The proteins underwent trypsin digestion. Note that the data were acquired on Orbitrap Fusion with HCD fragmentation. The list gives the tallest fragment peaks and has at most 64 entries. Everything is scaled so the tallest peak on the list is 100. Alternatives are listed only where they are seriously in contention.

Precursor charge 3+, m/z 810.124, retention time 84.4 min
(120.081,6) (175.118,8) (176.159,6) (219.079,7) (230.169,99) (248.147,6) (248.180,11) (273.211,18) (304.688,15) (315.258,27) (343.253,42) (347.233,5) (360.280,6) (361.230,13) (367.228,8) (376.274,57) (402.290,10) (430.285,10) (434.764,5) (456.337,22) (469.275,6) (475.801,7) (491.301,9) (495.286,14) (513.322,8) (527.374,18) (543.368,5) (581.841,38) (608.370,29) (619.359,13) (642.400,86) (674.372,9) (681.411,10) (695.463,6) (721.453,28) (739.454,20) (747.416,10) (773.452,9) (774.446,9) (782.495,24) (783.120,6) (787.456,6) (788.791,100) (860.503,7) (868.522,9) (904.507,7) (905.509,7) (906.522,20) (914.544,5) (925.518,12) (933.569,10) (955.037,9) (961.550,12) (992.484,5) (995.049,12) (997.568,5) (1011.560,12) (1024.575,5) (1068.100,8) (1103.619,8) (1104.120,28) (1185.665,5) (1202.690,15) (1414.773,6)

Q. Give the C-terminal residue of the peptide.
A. K, lysine.

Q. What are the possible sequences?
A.
1. (tmt)-LSM(ox)PALRPDQITLQQDK(tmt): 0.98

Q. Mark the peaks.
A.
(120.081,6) [?] (175.118,8) [?] (176.159,6) [?] (219.079,7) [?] (230.169,99) [tag ion] (248.147,6) [?] (248.180,11) [?] (273.211,18) [?] (304.688,15) [?] (315.258,27) [a1+] (343.253,42) [b1+] (347.233,5) [?] (360.280,6) [?] (361.230,13) [?] (367.228,8) [?] (376.274,57) [y1+] (402.290,10) [a2+] (430.285,10) [b2+] (434.764,5) [?] (456.337,22) [?] (469.275,6) [?] (475.801,7) [?] (491.301,9) [y2+] (495.286,14) [?] (513.322,8) [b3-CH4SO+] (527.374,18) [?] (543.368,5) [?] (581.841,38) [?] (608.370,29) [?] (619.359,13) [y3+] (642.400,86) [?] (674.372,9) [b4+] (681.411,10) [b5-CH4SO+] (695.463,6) [?] (721.453,28) [?] (739.454,20) [?] (747.416,10) [y4+] (773.452,9) [?] (774.446,9) [?] (782.495,24) [?] (783.120,6) [?] (787.456,6) [?] (788.791,100) [prec-CH4SO+++] (860.503,7) [y5+] (868.522,9) [?] (904.507,7) [?] (905.509,7) [b14++] (906.522,20) [?] (914.544,5) [?] (925.518,12) [?] (933.569,10) [?] (955.037,9) [?] (961.550,12) [y6+] (992.484,5) [?] (995.049,12) [?] (997.568,5) [b7-NH3+] (1011.560,12) [?] (1024.575,5) [?] (1068.100,8) [?] (1103.619,8) [?] (1104.120,28) [?] (1185.665,5) [y8-NH3+] (1202.690,15) [y8+] (1414.773,6) [y10+]

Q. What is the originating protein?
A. Short stop, isoform H (shot, A1Z9J3), residues 7114 to 7130.

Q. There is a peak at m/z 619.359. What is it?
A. Ion y3+ is the peak at m/z 619.359: the last 3 residues (QDK), charge 1+.

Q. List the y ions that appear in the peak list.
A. y1, y2, y3, y4, y5, y6, y8 and y10.